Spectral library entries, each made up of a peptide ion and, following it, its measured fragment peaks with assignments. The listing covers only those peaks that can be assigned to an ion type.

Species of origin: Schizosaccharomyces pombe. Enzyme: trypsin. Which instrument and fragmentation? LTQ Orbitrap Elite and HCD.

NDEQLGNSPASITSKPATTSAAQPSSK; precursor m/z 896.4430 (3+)
230.076 [45](b2) 359.120 [40](b3) 418.228 [24](y4) 487.178 [79](b4) 573.292 [13](y12²⁺)
583.239 [11](b5-NH3) 600.260 [47](b5) 637.340 [14](y13²⁺) 731.371 [17](y15²⁺) 731.876 [17](y15²⁺ isotope)
820.404 [16](b16²⁺) 858.352 [15](b8) 890.766 [24](precursor-NH3³⁺) 915.486 [40](y19²⁺) 958.997 [34](y20²⁺)
959.501 [67](y20²⁺ isotope) 1016.004 [24](y21²⁺) 1036.006 [20](b21²⁺) 1036.507 [29](b21²⁺ isotope) 1044.533 [100](y22²⁺)
1101.079 [42](y23²⁺) 1145.569 [36](y12) 1156.571 [21](y24-NH3²⁺) 1165.090 [13](y24²⁺) 1273.663 [12](y13)
Match probability: 99%

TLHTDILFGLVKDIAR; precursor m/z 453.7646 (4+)
120.081 [24](immonium F) 187.144 [4](a2) 284.639 [5](b5²⁺) 318.181 [11](LFG internal) 340.204 [5](y9³⁺)
351.218 [8](y6²⁺) 352.197 [5](b3) 354.139 [5](HTD internal) 359.239 [6](y3) 407.760 [8](y7²⁺)
417.251 [3](FGLV internal) 436.271 [54](y8²⁺) 467.225 [4](LHTD internal) 474.267 [11](y4) 509.805 [100](y9²⁺)
533.306 [3](y14³⁺) 550.260 [4](b5-H2O) 566.347 [27](y10²⁺) 568.272 [34](b5) 602.362 [19](y5)
622.893 [4](y11²⁺) 653.363 [6](a6) 663.347 [14](b6-H2O) 681.356 [51](b6) 701.431 [13](y6)
776.436 [3](b7-H2O) 794.438 [9](b7) 871.534 [6](y8)
Match probability: 99%